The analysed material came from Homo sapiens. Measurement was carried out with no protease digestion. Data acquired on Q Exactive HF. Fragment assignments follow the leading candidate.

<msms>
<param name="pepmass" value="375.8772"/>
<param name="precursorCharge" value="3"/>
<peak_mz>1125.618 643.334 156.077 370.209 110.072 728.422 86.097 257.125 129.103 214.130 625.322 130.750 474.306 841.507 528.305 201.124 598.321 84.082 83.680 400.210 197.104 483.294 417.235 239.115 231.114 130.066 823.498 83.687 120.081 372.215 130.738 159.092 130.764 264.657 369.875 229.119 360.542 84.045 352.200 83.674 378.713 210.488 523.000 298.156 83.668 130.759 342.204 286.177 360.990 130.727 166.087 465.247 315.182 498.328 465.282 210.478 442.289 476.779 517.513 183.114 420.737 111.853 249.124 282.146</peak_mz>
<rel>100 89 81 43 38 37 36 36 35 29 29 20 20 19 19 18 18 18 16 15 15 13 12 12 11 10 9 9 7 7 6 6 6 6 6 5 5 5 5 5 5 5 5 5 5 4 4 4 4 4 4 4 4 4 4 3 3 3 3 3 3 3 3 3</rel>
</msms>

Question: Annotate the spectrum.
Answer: y1 +H = 156.077, y2 +T = 257.125, y3 +L = 370.209, y4 +I = 483.294, y5 +D = 598.321, b2 +GR = 214.130, b3 +W = 400.210, b4 +K = 528.305, b4^2 = 264.657, b5 +D = 643.334, b6^2 +I = 378.713, y2-18 = 239.115, y3-18 = 352.200, y4-18 = 465.282, b2-17 = 197.104, b5-18 = 625.322, a3 = 372.215, precursor-18^3 = 369.875, precursor = 1125.618, internal DI-28 = 201.124, internal DI = 229.119, internal WK = 315.182, internal DIL = 342.204, imm K-17 = 84.082, imm L/I = 86.097, imm H = 110.072, imm W = 159.092

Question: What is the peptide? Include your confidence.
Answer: GRWKDILTH
Match probability: 0.99